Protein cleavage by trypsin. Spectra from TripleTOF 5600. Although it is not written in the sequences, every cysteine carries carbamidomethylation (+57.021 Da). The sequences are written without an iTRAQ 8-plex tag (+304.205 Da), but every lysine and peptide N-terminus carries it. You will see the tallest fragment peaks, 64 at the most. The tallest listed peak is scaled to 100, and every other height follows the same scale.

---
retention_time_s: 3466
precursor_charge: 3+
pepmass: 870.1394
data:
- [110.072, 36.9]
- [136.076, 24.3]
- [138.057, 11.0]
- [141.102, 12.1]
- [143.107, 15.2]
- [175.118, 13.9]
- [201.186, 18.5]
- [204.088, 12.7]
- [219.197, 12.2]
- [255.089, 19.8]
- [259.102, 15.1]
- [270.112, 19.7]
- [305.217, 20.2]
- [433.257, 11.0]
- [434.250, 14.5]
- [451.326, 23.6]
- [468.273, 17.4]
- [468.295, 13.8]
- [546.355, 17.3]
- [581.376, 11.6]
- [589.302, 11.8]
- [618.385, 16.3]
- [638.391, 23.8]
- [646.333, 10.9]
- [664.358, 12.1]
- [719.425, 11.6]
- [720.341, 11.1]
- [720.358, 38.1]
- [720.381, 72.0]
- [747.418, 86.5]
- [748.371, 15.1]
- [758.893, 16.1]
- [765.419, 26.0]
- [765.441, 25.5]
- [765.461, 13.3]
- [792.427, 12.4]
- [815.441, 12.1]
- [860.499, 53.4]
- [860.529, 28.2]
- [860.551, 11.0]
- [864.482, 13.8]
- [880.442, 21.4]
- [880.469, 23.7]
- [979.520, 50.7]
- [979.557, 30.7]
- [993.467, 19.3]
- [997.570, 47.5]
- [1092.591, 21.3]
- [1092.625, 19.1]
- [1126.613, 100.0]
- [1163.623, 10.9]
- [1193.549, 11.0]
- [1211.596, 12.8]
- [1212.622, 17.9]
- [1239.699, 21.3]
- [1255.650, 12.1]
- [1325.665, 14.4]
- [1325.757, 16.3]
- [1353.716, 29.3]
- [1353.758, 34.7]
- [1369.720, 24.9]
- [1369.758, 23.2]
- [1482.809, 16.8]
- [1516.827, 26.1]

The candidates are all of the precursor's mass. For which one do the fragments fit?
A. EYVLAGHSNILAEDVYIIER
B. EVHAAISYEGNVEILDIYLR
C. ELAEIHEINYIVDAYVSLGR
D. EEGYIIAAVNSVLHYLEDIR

Candidate C. For the b and y ions, the match counts are 2 for A, 2 for B, 18 for C and 2 for D.

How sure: 99%
Peaks accounted for: immonium H (110.07), immonium Y (136.08), y1 (175.12), b1 (434.25), b3 (618.39), a4 (719.43), b4 (747.42), b10++ (758.89), y7 (765.42), b11++ (815.44), b5 (860.50), y8 (880.44), y9 (979.52), b6-H2O (979.56), b6 (997.57), y10 (1092.59), b7 (1126.61), b8 (1239.70), y11 (1255.65), b9 (1353.72), y12 (1369.72), y13 (1482.81)